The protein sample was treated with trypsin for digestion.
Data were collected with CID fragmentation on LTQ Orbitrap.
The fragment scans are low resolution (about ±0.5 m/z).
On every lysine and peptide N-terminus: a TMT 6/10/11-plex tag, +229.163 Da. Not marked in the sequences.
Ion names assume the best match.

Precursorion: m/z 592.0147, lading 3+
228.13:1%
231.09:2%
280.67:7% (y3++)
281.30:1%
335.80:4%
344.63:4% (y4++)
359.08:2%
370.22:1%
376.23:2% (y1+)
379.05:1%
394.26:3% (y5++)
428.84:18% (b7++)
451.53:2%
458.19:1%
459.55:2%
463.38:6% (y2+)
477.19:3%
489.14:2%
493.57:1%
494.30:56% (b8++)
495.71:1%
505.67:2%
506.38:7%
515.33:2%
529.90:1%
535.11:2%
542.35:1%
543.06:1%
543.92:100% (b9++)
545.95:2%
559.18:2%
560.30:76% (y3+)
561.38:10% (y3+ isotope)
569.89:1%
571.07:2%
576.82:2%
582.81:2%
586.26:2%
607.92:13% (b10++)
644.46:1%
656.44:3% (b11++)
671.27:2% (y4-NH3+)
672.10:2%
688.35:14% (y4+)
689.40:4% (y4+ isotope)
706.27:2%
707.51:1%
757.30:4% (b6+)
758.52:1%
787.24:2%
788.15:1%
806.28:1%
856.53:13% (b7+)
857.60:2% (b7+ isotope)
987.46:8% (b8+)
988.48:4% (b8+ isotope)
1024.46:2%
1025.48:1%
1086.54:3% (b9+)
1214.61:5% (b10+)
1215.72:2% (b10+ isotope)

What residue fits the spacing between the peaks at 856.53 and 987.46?
Gap: 130.93 | Match: methionine (M) | Residue mass: 131.04

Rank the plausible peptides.
- VNGASVVMVQPSK (prob. 99%)